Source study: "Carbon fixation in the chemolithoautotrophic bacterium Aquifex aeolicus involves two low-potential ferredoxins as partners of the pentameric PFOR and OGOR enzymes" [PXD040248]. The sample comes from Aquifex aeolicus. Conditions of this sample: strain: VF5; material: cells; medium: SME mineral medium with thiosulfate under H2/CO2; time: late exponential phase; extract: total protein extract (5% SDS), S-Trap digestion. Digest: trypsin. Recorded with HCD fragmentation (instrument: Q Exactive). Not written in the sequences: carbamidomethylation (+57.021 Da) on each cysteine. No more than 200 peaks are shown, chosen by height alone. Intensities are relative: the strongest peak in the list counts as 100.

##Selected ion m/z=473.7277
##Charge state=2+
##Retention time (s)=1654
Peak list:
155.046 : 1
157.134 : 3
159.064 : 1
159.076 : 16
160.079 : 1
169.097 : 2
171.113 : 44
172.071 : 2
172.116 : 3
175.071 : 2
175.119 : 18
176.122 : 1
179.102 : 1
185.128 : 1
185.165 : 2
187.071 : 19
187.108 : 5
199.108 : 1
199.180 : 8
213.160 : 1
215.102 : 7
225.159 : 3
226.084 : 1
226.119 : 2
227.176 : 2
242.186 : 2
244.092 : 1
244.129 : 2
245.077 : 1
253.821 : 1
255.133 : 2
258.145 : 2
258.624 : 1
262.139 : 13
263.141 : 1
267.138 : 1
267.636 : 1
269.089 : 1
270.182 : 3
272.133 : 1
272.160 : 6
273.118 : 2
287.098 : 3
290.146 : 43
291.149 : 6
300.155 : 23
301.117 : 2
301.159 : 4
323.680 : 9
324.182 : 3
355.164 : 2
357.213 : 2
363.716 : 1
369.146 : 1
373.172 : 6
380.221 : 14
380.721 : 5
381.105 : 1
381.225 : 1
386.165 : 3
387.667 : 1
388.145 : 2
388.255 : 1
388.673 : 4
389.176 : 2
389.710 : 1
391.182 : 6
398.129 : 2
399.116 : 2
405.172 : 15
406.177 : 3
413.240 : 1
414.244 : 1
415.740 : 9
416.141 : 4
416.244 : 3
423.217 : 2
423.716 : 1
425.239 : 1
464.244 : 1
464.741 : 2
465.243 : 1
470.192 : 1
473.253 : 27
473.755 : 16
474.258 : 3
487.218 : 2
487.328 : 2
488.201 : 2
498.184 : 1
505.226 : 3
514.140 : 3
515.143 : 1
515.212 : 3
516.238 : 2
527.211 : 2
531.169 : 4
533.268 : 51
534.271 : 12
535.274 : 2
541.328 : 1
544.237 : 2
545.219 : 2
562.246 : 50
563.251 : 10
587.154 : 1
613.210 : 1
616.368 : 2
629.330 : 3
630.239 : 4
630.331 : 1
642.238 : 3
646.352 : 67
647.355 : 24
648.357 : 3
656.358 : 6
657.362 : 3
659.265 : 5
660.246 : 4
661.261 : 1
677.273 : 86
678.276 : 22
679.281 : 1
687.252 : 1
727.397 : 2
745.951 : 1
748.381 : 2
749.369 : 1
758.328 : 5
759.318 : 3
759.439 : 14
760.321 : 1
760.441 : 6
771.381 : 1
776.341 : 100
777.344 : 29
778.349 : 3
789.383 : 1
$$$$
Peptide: GIVDGNEDK
P(correct): 0.99
PTMs: none
Formula: C38H63N11O17
Explained intensity: 45%
Source protein: Porin (aq_1862, O67714)
Protein positions: 51-59
Measured neutral mass: 945.441 Da
Marked peaks: 776.341 [y7+], 677.273 [y6+], 562.246 [y5+], 171.113 [b2+], 777.344 [y7+ iso1], 678.276 [y6+ iso1], 262.139 [y2+], 563.251 [y5+ iso1], 215.102 [internal VD], 373.172 [y3-H2O+], 391.182 [y3+], 187.108 [internal VD-CO], 659.265 [y6-H2O+], 758.328 [y7-H2O+], 660.246 [y6-NH3+], 416.141 [internal DGNE], 388.673 [y7++], 505.226 [y4+], 778.349 [y7+ iso2], 759.318 [y7-NH3+], 287.098 [internal DGN], 270.182 [b3+], 172.116 [b2+ iso1], 386.165 [internal VDGN], 242.186 [a3+], 545.219 [y5-NH3+], 389.176 [y7++ iso1], 244.129 [y2-H2O+], 185.165 [internal IV-CO], 172.071 [internal GN], 488.201 [y4-NH3+], 487.218 [y4-H2O+], 544.237 [y5-H2O+], 244.092 [internal NE], 679.281 [y6+ iso2], 760.321 [y7-NH3+ iso1], 226.084 [internal NE-H2O], 245.077 [internal ED], 263.141 [y2+ iso1], 213.160 [internal IV]